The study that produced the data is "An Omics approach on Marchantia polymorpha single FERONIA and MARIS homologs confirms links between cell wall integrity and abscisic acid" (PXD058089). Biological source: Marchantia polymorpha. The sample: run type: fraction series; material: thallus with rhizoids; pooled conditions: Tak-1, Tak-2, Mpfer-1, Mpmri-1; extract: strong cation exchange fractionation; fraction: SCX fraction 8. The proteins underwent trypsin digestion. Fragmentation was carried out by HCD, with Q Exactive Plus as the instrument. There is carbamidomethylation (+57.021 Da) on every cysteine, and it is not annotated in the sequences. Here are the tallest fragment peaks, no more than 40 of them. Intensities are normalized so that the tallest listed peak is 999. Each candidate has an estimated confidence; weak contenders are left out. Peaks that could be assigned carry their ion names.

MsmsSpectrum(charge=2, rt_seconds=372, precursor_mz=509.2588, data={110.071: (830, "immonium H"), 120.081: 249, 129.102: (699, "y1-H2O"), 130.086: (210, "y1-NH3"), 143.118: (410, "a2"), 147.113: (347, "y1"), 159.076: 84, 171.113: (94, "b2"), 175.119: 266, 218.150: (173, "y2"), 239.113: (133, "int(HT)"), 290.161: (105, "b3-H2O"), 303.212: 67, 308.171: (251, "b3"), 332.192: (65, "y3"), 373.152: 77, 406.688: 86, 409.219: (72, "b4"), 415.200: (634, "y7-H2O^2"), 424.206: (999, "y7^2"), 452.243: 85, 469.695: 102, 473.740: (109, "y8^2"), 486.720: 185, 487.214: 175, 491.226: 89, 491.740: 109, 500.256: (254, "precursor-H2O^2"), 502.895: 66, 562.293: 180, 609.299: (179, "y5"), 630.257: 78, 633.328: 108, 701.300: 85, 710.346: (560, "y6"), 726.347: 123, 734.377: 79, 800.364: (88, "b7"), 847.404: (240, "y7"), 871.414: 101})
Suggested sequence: AVHTNYNAK
Certainty: confident
Other possibilities: none found
Chemical formula: C44H68N14O14 | Calculated mass: 1016.5039 Da | Mass error: -0.9 ppm | Explained intensity: 73% | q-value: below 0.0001 | Protein's organism: Marchantia polymorpha